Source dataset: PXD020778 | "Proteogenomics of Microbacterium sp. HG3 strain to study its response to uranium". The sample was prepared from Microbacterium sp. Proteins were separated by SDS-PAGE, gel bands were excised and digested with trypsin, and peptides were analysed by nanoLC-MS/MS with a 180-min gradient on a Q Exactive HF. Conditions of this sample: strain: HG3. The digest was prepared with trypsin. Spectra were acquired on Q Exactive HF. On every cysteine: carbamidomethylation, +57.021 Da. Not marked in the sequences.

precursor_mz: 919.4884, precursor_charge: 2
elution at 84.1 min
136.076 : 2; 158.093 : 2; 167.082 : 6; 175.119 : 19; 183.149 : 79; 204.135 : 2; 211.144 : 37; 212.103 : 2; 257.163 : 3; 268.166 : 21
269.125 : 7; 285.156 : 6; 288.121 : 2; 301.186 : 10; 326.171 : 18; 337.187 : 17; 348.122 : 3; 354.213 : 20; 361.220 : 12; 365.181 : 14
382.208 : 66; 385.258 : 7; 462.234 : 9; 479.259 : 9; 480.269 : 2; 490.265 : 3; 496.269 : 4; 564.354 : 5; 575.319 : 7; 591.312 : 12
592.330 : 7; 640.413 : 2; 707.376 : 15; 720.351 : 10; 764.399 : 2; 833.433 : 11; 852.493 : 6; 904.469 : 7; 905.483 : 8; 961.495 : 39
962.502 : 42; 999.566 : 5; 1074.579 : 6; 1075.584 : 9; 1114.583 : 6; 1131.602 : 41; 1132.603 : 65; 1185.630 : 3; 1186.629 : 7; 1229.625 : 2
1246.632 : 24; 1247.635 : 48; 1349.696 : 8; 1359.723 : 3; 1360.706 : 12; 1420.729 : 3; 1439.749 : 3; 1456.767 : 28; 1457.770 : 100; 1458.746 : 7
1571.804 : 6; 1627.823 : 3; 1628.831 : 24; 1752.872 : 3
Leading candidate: PLGNPIDGLGAIETESVR - almost certain
Modifications: none
Molecular formula: C79H132N22O28
Calculated mass: 1836.9581 Da
Error: +2.2 ppm
Intensity explained: 60%
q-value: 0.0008
From protein: F0F1 ATP synthase subunit alpha (atpA, A0ACD4B1R8)
Position in protein: 114-131
Peak labels: 175.12 -> y1, 361.22 -> y3, 490.27 -> y4, 591.31 -> y5, 720.35 -> y6, 833.43 -> y7, 904.47 -> y8, 961.50 -> y9, 1074.58 -> y10, 1131.60 -> y11, 1246.63 -> y12, 1359.72 -> y13, 1456.77 -> y14, 1627.82 -> y16, 211.14 -> b2, 268.17 -> b3, 382.21 -> b4, 479.26 -> b5, 707.38 -> b7, 764.40 -> b8, 158.09 -> y1-NH3, 257.16 -> y2-NH3, 1114.58 -> y11-NH3, 1439.75 -> y14-NH3, 365.18 -> b4-NH3, 462.23 -> b5-NH3, 575.32 -> b6-NH3, 183.15 -> a2, 354.21 -> a4, 212.10 -> internal-NP, 269.13 -> internal-GNP, 285.16 -> internal-LGN, 326.17 -> internal-PID, 962.50 -> y9 13C